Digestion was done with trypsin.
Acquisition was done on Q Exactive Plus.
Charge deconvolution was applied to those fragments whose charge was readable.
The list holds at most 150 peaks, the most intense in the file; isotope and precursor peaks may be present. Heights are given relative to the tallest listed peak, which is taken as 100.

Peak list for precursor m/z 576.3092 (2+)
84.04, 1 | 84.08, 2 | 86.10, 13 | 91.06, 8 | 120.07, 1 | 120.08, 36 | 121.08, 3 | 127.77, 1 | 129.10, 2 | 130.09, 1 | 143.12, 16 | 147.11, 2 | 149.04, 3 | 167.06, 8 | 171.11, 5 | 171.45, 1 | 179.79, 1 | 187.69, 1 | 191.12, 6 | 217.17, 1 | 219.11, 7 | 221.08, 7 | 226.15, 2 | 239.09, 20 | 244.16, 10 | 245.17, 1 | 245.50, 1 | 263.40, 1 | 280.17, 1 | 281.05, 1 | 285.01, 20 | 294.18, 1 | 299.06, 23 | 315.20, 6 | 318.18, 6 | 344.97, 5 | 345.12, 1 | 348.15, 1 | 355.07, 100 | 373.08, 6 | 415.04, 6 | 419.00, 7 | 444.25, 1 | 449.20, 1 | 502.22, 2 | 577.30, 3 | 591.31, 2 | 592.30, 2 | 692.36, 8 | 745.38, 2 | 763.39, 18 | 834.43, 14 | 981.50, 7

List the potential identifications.
GIFAATFEAPK 99%

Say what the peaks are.
y1 at 147.11; y2 at 244.16; y3 at 315.20; y4 at 444.25; y5 at 591.31; y6 at 692.36; y7 at 763.39; y8 at 834.43; y9 at 981.50; b2 at 171.11; b3 at 318.18; y1-18 at 129.10; y1-17 at 130.09; y2-18 at 226.15; y7-18 at 745.38; a2 at 143.12; internal FEA at 348.15; internal ATFE at 449.20; imm. E-18 at 84.04; imm. K-17 at 84.08; imm. L/I at 86.10; imm. F at 120.08; imm. F+i at 121.08; y2+i at 245.17

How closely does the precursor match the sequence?
Referenced to the computed m/z of 576.3084, the error is +1.4 ppm.